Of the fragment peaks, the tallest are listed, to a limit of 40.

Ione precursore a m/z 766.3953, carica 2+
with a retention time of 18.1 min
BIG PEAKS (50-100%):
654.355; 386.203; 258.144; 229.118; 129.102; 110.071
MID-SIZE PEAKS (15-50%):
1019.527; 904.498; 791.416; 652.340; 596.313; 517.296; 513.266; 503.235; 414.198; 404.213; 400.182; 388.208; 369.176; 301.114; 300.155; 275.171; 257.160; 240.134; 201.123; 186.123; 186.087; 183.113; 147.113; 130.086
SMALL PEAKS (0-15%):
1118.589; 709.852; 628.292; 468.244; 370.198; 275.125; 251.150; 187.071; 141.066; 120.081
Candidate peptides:
- LDANVDIHHIEQK (99%)
Mods: none
Monoisotopic mass: 1530.7791 Da
Explained intensity: 88%
Bond coverage: 12 of 12
Protein match: L-allo-threonine aldolase (gly, B6ERK3)
Protein positions: 318-330
Taxon: Aliivibrio salmonicida
Measured neutral mass: 1530.776 Da
Labelled peaks: 110.071 (imm. H); 129.102 (y1-H2O+); 130.086 (y1-NH3+); 147.113 (y1+); 186.087 (int AN); 187.071 (int DA); 201.123 (a2+); 229.118 (b2+); 251.150 (int IH); 257.160 (y2-H2O+); 258.144 (y2-NH3+); 275.125 (int HH); 275.171 (y2+); 300.155 (b3+); 301.114 (int DAN); 386.203 (y3-H2O+); 388.208 (int IHH); 400.182 (int DANV); 404.213 (y3+); 414.198 (b4+); 503.235 (int DIHH); 513.266 (b5+); 517.296 (y4+); 628.292 (b6+); 652.340 (y11++); 654.355 (y5+); 709.852 (y12++); 791.416 (y6+); 904.498 (y7+); 1019.527 (y8+); 1118.589 (y9+)

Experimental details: Species: Aliivibrio salmonicida LFI1238. Sample conditions: strain: LFI1238; medium: minimal medium with 1% beta-chitin as sole carbon source; time: mid-exponential phase. Protease for the digest: trypsin. Run on Q Exactive, fragmented with HCD.